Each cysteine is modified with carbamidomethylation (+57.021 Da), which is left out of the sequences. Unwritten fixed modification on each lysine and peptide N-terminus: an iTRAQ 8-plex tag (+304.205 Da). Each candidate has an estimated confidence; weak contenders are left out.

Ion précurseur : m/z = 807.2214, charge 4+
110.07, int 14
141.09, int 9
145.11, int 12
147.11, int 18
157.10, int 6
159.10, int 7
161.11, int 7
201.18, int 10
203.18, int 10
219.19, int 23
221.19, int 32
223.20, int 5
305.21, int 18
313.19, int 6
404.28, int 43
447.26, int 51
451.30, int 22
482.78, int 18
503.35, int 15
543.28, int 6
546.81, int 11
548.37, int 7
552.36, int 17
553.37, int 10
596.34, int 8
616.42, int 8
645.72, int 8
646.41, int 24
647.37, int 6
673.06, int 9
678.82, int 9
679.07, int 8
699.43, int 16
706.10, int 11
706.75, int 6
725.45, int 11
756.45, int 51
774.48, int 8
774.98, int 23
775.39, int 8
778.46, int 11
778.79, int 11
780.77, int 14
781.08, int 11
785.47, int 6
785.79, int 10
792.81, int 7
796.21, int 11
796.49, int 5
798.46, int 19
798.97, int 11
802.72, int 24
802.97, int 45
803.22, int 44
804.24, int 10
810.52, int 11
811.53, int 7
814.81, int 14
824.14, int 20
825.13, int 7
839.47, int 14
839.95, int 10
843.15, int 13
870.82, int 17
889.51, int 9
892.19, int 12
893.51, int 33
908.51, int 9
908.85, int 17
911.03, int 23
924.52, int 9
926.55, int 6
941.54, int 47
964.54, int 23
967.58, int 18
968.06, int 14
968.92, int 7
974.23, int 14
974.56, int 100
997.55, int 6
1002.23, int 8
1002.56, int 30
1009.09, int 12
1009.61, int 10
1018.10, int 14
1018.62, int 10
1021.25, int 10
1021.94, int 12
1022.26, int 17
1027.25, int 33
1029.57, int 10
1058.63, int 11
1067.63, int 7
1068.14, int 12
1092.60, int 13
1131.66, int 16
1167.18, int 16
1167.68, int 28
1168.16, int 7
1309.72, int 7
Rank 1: VVLGKGESAVASNLTVQAHGFTK [99%]
Modifications: only the fixed ones; Molecular formula: C123[13C]21H241N38[15N]3O41; Calculated monoisotopic mass: 3224.8649 Da; Precursor mass error: -2.6 ppm; Share of listed intensity explained: 51%; Cleavages seen: 17 of 22; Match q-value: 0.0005; From protein: Large ribosomal subunit protein uL15/eL18 domain-containing protein (PTTT1_LOCUS48190, A0A8J9X6P0); Species: Phaeodactylum tricornutum; Neutral mass: 3224.856 Da; Residues the ladder does not order: G4-K5, G6-E7, A11-N13, T22-K23
Peak labels: immonium H at 110.07, b1 at 404.28, y5++ at 447.26, y6++ at 482.78, b2 at 503.35, y7++ at 546.81, y2 at 552.36, b5++ at 553.37, y8++ at 596.34, b3 at 616.42, b7++ at 646.41, y3 at 699.43, b9++ at 725.45, y4 at 756.45, b10++ at 774.98, prec-H2O++++ at 802.72, prec-NH3++++ at 802.97, prec-NH3++++ isotope at 803.22, b19+++ at 824.14, y13++ at 839.47, b20+++ at 843.15, y20+++ at 870.82, b21+++ at 892.19, y5 at 893.51, y21+++ at 908.51, b13++ at 911.03, y15++ at 924.52, y22+++ at 941.54, y6 at 964.54, b14++ at 967.58, b15-H2O++ at 1009.09, b15++ at 1018.10, b16-H2O++ at 1058.63, b16++ at 1067.63, b16++ isotope at 1068.14, y7 at 1092.60, b17++ at 1131.66, b18++ at 1167.18, b18++ isotope at 1167.68

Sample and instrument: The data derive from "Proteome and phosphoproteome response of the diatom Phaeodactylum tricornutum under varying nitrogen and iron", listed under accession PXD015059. Sampled organism(s): Phaeodactylum tricornutum. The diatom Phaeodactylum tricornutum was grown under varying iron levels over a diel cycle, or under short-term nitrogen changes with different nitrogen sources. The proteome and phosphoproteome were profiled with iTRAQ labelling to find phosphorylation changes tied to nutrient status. Sample details: material: cells. Protein cleavage by trypsin. These spectra were measured on LTQ Orbitrap Velos.